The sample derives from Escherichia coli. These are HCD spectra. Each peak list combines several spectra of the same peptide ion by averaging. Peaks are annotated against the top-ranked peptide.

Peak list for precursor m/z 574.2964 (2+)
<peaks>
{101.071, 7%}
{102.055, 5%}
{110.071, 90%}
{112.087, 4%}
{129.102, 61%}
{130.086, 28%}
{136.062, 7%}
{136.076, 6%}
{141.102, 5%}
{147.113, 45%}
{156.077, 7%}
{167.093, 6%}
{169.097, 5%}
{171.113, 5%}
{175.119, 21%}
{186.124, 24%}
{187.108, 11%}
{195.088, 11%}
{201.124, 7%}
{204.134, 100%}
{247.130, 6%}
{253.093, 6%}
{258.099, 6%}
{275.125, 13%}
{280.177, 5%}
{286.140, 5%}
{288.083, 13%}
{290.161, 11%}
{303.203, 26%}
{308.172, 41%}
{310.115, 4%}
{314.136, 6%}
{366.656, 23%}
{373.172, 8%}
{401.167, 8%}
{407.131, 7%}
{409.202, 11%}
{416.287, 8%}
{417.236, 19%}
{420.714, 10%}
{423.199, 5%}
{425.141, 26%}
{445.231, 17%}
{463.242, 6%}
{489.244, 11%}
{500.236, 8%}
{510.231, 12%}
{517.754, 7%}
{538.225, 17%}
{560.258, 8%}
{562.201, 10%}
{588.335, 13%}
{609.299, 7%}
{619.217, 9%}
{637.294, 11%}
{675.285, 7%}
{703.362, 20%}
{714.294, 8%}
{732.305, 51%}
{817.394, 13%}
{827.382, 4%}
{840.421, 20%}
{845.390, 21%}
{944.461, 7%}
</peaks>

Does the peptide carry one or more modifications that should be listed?
The answer is yes: deamidation on N5.

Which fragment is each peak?
147.11: y1, 204.13: y2, 303.20: y3, 416.29: y4, 588.34: y6, 703.36: y7, 840.42: y8, 420.71: y8^2+, 489.24: y9^2+, 517.75: y10^2+, 171.11: b2, 308.17: b3, 445.23: b4, 560.26: b5, 732.31: b7, 366.66: b7^2+, 845.39: b8, 423.20: b8^2+, 944.46: b9, 129.10: y1-H2O, 130.09: y1-NH3, 186.12: y2-H2O, 187.11: y2-NH3, 290.16: b3-H2O, 714.29: b7-H2O, 827.38: b8-H2O, 280.18: a3, 417.24: a4, 817.39: a8, 167.09: int. GH-CO, 195.09: int. GH, 247.13: int. HH-CO, 253.09: int. HN[+0.9840], 275.13: int. HH, 286.14: int. GDI, 288.08: int. N[+0.9840]GD, 310.12: int. HN[+0.9840]G, 401.17: int. N[+0.9840]GDI, 425.14: int. HN[+0.9840]GD, 110.07: imm H

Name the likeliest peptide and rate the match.
* IGHHN[+0.9840]GDIVGK (0.99)

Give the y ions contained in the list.
y1, y2, y3, y4, y6, y7, y8, y9 and y10.

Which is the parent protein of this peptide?
Aspartate ammonia-lyase (aspA, P0AC38), residues 419 to 429.

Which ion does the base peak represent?
That peak, m/z 204.134, is y2: the last 2 residues (GK), charge 1+.